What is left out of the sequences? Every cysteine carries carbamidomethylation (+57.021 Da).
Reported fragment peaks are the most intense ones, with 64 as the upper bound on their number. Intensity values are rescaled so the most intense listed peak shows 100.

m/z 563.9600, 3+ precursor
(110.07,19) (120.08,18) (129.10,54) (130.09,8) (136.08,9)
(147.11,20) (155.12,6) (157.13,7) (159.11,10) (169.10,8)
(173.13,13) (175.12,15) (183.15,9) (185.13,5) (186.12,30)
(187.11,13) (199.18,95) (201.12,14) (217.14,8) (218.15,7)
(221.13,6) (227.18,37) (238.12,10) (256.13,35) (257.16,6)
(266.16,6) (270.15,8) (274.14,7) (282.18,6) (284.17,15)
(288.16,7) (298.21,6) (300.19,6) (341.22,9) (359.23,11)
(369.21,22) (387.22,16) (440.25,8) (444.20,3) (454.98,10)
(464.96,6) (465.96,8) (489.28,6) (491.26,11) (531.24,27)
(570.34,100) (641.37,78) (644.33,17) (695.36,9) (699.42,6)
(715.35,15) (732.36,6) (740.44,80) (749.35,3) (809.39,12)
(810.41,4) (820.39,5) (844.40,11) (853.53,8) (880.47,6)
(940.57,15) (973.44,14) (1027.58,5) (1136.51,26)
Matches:
* LLAAGKYEEAISCHK | 0.99
Modifications: only the fixed ones
Formula: C74H120N20O23S
Theoretical neutral mass: 1688.8556 Da
Error: +1.5 ppm
Intensity explained: 37%
Precursor neutral mass: 1688.858 Da
Order not fixed by the main ion series: A4-K6
Peak labels:
  199.18 a2
  129.10 y1-18
  227.18 b2
  531.24 y4
  1136.51 y9
  147.11 y1
  110.07 imm H
  644.33 y5
  715.35 y6
  284.17 y2
  973.44 y8
  844.40 y7
  136.08 imm Y
  130.09 y1-17
  699.42 b7-18
  266.16 y2-18
  298.21 b3
  732.36 y13^2
  257.16 internal AGK
  444.20 y3

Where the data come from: The sample comes from Homo sapiens. Sample conditions: strain: HEK293T; material: cells; method: Q Exactive, data-dependent MS/MS. Protein digestion was performed with trypsin. Fragmentation was done with HCD.